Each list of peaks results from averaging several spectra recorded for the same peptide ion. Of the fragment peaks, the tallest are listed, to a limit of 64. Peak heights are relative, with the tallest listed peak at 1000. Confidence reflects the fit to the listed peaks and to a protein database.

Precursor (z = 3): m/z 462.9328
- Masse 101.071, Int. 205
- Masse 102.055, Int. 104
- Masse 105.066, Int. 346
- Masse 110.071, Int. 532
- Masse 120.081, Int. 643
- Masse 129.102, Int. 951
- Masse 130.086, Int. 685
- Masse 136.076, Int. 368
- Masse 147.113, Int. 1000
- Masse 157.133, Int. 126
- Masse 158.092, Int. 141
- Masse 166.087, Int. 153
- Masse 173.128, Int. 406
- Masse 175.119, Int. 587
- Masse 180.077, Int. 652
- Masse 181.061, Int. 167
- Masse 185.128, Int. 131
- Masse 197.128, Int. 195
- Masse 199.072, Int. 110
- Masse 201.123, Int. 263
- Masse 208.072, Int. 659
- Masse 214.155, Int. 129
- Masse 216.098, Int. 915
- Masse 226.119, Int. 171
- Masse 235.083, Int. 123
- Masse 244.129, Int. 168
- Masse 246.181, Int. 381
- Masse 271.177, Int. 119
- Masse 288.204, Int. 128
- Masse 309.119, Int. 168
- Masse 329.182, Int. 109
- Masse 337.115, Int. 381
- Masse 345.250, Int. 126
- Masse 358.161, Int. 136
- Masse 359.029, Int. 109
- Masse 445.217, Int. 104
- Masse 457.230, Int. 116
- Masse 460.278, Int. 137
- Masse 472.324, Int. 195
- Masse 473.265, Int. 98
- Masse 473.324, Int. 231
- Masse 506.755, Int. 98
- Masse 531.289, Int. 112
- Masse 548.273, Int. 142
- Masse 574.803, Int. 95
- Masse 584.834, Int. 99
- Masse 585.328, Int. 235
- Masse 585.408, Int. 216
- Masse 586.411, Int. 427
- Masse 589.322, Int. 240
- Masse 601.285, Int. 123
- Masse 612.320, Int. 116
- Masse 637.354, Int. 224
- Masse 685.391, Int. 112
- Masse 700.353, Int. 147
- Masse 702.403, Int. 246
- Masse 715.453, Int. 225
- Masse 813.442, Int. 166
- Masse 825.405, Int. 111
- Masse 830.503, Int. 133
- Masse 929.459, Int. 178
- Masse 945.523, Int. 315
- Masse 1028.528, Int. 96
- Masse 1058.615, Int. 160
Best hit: ISQIDKLEDVVK [confident, 99%]
Mods: none
Calculated mass: 1385.7766 Da
From protein: Acetolactate synthase isozyme 1 small subunit (ilvN, P0ADF8)
Peak assignments: 101.071 immonium Q | 102.055 immonium E | 129.102 y1-H2O | 130.086 y1-NH3 | 147.113 y1 | 173.128 y3++ | 201.123 b2 | 246.181 y2 | 329.182 b3 | 345.250 y3 | 358.161 LED internal | 457.230 LEDV internal | 460.278 y4 | 473.265 y8++ | 584.834 y10-H2O++ | 585.328 y10-NH3++ | 589.322 y5 | 637.354 y11++ | 685.391 b6 | 702.403 y6 | 830.503 y7 | 945.523 y8 | 1058.615 y9

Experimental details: The sample material stems from Escherichia coli. Fragmentation used: HCD.